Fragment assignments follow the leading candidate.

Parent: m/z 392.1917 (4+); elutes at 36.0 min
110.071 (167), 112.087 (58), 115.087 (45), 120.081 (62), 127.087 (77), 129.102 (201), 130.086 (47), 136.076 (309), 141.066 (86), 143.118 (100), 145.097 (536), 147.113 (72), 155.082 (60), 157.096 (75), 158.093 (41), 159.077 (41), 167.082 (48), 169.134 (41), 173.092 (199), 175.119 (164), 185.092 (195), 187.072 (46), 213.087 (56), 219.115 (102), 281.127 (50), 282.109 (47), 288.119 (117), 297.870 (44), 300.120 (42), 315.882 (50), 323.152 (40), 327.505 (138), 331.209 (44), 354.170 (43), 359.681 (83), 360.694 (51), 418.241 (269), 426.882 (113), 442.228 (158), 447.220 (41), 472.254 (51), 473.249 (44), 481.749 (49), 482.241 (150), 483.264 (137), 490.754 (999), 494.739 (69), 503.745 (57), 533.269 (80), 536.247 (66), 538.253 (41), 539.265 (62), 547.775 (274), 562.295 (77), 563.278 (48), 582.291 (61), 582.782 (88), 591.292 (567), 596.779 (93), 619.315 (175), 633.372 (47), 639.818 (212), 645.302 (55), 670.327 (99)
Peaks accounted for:
y1	175.119
y3	331.209
y4	418.241
y5	533.269
y6	670.327
y8++	442.228
y9++	490.754
y9+++	327.505
y10++	547.775
y11++	591.292
y12++	639.818
y12+++	426.882
b2	173.092
b3	288.119
y1-NH3	158.093
y9-H2O++	481.749
y9-NH3++	482.241
y10-NH3++	539.265
y11-H2O++	582.291
y11-NH3++	582.782
b2-H2O	155.082
a2	145.097
internal-VG-CO	129.102
internal-VG	157.096
internal-AD-CO	159.077
internal-PS-H2O	167.082
internal-PS	185.092
internal-AD	187.072
internal-DP	213.087
internal-DPS-H2O	282.109
internal-DPS	300.120
immonium H	110.071
immonium R-NH3	112.087
Assignment: TADPSNPGRHDSVGR (0.99)
Elemental formula: C62H100N24O24; Precursor error: +2.2 ppm; Share of listed intensity explained: 70%; Backbone bonds with an ion: 11 of 14; From protein: Spermatogenesis-associated serine-rich protein 2 (Spats2, Q8K1N4); Location: 461-475; Measured neutral mass: 1564.738 Da; Residues the ladder does not order: T1-A2, G8-R9, V13-G14

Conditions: Sample source (organism): Mus musculus. Enzyme: trypsin. Fragmentation: HCD; instrument: Orbitrap Exploris 480.